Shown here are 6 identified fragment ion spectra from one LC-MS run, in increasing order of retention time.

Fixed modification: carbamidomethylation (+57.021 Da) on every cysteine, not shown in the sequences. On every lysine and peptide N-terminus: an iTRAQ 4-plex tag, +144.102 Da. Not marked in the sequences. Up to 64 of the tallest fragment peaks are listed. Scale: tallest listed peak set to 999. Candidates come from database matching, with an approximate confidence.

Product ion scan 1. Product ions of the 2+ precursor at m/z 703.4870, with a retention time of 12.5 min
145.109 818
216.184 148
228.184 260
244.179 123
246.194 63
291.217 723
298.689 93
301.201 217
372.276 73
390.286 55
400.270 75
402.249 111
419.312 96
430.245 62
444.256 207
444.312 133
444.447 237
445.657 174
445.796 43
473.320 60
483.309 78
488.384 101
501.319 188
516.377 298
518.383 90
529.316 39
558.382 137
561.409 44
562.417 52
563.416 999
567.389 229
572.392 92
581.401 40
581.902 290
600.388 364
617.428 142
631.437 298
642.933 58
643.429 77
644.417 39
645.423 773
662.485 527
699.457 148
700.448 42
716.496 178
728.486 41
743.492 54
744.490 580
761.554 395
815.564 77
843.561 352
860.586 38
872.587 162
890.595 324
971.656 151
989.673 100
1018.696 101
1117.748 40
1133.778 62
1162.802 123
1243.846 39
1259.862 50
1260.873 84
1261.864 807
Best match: VKEVVKK (confidence 99%)
Calculated monoisotopic mass: 1404.9515 Da; Bond coverage: 6 of 6; Residues the ladder does not order: none
Fragment assignments:
mz,ion
291.217,y1
563.416,y2
662.485,y3
761.554,y4
890.595,y5
1162.802,y6
581.902,y6++
244.179,b1
516.377,b2
645.423,b3
744.490,b4
843.561,b5
558.382,b6++
872.587,y5-H2O
216.184,a1
488.384,a2
617.428,a3
716.496,a4
815.564,a5
372.276,internal-VK
402.249,internal-KE
483.309,internal-KEV-H2O
501.319,internal-KEV
600.388,internal-KEVV
145.109,cleaved tag

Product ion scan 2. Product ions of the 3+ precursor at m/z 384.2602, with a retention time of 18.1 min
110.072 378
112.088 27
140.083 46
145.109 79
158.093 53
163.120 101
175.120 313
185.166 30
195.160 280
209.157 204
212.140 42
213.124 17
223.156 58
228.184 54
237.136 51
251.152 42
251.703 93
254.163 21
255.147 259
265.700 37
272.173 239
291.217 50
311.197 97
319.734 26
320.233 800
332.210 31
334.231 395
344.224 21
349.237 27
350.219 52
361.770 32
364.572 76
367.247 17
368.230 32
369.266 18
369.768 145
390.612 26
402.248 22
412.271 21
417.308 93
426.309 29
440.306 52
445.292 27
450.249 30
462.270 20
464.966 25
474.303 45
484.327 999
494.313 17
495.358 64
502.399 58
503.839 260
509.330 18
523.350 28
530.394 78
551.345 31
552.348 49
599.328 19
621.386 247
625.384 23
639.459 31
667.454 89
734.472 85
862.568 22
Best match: KLHVIPR (confidence 98%)
Calculated monoisotopic mass: 1149.7590 Da; Bond coverage: 5 of 6; From protein: U3 small nucleolar RNA-interacting protein 2 (RRP9, O43818); Position in protein: 180-186; Residues the ladder does not order: V4-I5
Fragment assignments:
mz,ion
175.120,y1
272.173,y2
484.327,y4
621.386,y5
311.197,y5++
734.472,y6
417.308,b1
209.157,b1++
530.394,b2
265.700,b2++
667.454,b3
334.231,b3++
440.306,b5++
158.093,y1-NH3
254.163,y2-H2O
255.147,y2-NH3
367.247,y3-H2O
368.230,y3-NH3
502.399,a2
639.459,a3
223.156,internal-LH-CO
237.136,internal-HV
251.152,internal-LH
350.219,internal-LHV
110.072,imm. H
112.088,imm. R-NH3
145.109,cleaved tag

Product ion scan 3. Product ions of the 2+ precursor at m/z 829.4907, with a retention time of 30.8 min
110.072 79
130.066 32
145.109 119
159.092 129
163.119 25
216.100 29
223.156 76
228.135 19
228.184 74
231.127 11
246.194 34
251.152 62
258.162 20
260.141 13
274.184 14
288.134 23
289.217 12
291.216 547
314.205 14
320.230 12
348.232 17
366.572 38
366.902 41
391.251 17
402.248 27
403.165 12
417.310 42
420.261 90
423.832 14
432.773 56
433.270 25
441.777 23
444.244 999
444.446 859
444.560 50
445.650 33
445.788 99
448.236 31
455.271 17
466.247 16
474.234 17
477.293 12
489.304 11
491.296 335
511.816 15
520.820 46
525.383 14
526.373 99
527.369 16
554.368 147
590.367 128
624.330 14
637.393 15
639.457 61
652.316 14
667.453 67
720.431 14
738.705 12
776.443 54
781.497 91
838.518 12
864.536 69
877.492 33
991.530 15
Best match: KHINTWVAEK (confidence 99%)
Calculated monoisotopic mass: 1656.9677 Da; Bond coverage: 9 of 9; From protein: Serpin B6 (SERPINB6, P35237); Position in protein: 132-141; Residues the ladder does not order: none
Fragment assignments:
mz,ion
291.216,y1
420.261,y2
491.296,y3
590.367,y4
776.443,y5
877.492,y6
991.530,y7
417.310,b1
554.368,b2
667.453,b3
781.497,b4
441.777,b5++
402.248,y2-H2O
864.536,b5-H2O
432.773,b5-H2O++
526.373,a2
639.457,a3
216.100,internal-NT
223.156,internal-HI-CO
228.135,internal-IN
251.152,internal-HI
260.141,internal-TW-CO
288.134,internal-TW
466.247,internal-HINT
110.072,imm. H
159.092,imm. W
145.109,cleaved tag
433.270,b5-H2O++ isotope
527.369,a2 isotope

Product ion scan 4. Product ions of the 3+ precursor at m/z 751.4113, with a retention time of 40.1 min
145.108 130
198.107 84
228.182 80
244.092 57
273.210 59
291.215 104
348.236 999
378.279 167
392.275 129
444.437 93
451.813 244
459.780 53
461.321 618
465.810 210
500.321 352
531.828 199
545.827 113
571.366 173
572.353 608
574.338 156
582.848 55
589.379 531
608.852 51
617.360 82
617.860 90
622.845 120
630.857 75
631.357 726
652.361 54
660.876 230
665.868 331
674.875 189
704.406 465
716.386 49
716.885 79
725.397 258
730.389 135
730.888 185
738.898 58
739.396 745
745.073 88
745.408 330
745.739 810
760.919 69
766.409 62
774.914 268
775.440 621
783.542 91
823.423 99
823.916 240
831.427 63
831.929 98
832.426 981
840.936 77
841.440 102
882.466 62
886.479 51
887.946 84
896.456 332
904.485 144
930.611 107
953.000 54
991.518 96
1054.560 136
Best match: RKPLFCGNSEADQLGK (confidence 99%)
Calculated monoisotopic mass: 2251.2109 Da; Bond coverage: 12 of 15; From protein: Cyclin-dependent kinase 4 (CDK4, P11802); Position in protein: 210-225; Residues the ladder does not order: R1-L4
Fragment assignments:
mz,ion
291.215,y1
348.236,y2
461.321,y3
589.379,y4
704.406,y5
775.440,y6
904.485,y7
991.518,y8
783.542,b4
392.275,b4++
930.611,b5
465.810,b5++
545.827,b6++
574.338,b7++
631.357,b8++
674.875,b9++
739.396,b10++
774.914,b11++
832.426,b12++
896.456,b13++
953.000,b14++
571.366,y4-H2O
572.353,y4-NH3
886.479,y7-H2O
622.845,b8-NH3++
665.868,b9-H2O++
730.389,b10-H2O++
730.888,b10-NH3++
823.423,b12-H2O++
823.916,b12-NH3++
887.946,b13-NH3++
745.408,precursor-H2O+++
745.739,precursor-NH3+++
244.092,internal-DQ
145.108,cleaved tag

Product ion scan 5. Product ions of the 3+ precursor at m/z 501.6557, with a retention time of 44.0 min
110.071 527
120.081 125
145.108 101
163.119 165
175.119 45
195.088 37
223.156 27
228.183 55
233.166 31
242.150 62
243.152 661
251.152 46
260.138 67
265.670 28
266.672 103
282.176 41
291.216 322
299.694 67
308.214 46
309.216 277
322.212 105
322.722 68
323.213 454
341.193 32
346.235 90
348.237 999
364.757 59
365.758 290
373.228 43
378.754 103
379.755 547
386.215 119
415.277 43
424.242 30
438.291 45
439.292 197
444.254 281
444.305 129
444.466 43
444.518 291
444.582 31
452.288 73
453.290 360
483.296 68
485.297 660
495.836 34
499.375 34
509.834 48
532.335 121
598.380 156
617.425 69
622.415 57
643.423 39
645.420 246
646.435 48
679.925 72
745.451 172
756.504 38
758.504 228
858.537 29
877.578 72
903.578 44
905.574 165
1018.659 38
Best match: DKIIFLHGK (confidence 99%)
Calculated monoisotopic mass: 1501.9346 Da; Bond coverage: 8 of 8; From protein: m7GpppX diphosphatase (DCPS, Q96C86); Position in protein: 59-67; Residues the ladder does not order: none
Fragment assignments:
mz,ion
291.216,y1
348.237,y2
485.297,y3
243.152,y3++
598.380,y4
299.694,y4++
745.451,y5
373.228,y5++
858.537,y6
622.415,y8++
415.277,y8+++
260.138,b1
532.335,b2
266.672,b2++
645.420,b3
323.213,b3++
758.504,b4
379.755,b4++
905.574,b5
453.290,b5++
1018.659,b6
509.834,b6++
617.425,a3
877.578,a5
195.088,internal-HG
223.156,internal-LH-CO
251.152,internal-LH
499.375,internal-KII
646.435,internal-KIIF
110.071,imm. H
120.081,imm. F
145.108,cleaved tag

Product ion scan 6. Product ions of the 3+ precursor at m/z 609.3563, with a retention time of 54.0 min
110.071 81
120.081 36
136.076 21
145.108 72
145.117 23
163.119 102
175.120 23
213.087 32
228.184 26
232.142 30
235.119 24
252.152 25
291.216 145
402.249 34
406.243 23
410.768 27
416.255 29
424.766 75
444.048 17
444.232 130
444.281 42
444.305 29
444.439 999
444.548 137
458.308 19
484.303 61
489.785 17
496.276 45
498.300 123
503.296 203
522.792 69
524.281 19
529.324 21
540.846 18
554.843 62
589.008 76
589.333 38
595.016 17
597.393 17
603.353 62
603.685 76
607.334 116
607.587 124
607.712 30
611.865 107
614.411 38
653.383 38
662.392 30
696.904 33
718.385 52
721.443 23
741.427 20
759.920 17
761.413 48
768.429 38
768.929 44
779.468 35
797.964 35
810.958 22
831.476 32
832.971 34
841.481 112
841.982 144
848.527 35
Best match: SLLRPHFLNTPDK (confidence 99%)
Calculated monoisotopic mass: 1825.0454 Da; Bond coverage: 11 of 12; From protein: Mediator of RNA polymerase II transcription subunit 16 (MED16, Q9Y2X0); Position in protein: 562-574; Residues the ladder does not order: P5-H6
Fragment assignments:
mz,ion
291.216,y1
406.243,y2
503.296,y3
252.152,y3++
718.385,y5
831.476,y6
741.427,y11++
797.964,y12++
232.142,b1
458.308,b3
614.411,b4
848.527,b6
424.766,b6++
498.300,b7++
554.843,b8++
611.865,b9++
662.392,b10++
768.429,b12++
653.383,b10-H2O++
759.920,b12-NH3++
603.353,precursor-H2O+++
603.685,precursor-NH3+++
110.071,imm. H
120.081,imm. F
145.108,cleaved tag
768.929,b12++ isotope

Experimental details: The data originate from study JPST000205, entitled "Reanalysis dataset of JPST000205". The sample was obtained from Homo sapiens. Quantitative proteomics comparing a metastatic clone of the colorectal cancer cell line HCT116 with its non-metastatic parent clone. Samples were iTRAQ 4-plex labelled (metastatic: 116/117. Recorded for this sample: strain: HCT116; material: cells; health: colorectal cancer; itraq mix: metastatic clone (116, 117) vs non-metastatic parent clone (114, 115). The protease here was trypsin. Spectra from LTQ Orbitrap Velos.